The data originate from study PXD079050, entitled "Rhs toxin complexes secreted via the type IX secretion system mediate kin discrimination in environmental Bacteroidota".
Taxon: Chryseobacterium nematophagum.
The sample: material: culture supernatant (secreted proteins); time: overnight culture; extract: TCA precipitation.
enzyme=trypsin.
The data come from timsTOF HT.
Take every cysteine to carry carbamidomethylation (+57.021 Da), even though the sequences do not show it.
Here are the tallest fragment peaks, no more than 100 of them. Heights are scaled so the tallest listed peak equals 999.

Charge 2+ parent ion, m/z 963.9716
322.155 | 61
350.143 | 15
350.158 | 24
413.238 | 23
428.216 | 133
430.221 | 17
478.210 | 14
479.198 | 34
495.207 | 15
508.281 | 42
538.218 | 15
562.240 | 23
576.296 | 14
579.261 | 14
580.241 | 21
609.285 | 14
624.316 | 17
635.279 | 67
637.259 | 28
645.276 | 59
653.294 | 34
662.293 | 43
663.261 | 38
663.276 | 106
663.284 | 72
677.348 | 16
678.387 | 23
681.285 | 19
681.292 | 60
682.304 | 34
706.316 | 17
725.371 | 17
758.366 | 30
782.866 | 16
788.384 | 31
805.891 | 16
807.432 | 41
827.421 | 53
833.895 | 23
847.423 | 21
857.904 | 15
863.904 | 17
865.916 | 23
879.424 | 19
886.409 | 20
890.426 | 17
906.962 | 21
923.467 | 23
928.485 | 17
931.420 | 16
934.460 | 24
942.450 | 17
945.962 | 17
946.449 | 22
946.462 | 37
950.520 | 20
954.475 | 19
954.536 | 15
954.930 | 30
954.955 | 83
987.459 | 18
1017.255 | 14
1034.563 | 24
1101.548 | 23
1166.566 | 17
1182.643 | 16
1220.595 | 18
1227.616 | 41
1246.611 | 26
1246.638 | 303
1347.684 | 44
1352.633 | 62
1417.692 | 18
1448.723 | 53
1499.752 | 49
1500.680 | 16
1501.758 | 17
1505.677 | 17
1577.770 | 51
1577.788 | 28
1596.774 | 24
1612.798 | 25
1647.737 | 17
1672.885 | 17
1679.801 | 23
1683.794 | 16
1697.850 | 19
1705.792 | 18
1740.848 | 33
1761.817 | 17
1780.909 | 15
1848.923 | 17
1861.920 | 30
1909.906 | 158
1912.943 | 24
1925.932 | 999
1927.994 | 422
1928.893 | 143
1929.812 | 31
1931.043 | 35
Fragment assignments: {"y4": 508.281, "y6": 678.387, "y7": 807.432, "y9": 1034.563, "y11": 1246.638, "y12": 1347.684, "y13": 1448.723, "y14": 1577.770, "y15": 1740.848, "b2": 350.143, "b3": 479.198, "b4": 580.241, "b5": 681.285, "y11-CH4SO": 1182.643, "b4-H2O": 562.240, "b5-H2O": 663.276, "a2": 322.155, "a5": 653.294, "precursor-H2O++": 954.955, "internal LEAV": 413.238, "internal NLEA": 428.216, "internal YQ(deam)TT": 495.207}
Putative IDs:
* WYQ(deam)TTPDNLEAVM(ox)TLK, 0.50
* WYQTTPDNLEAVM(ox)TLK via the M+1 peak, 0.50
The 1 Da shift has two readings: isotope or deamidation.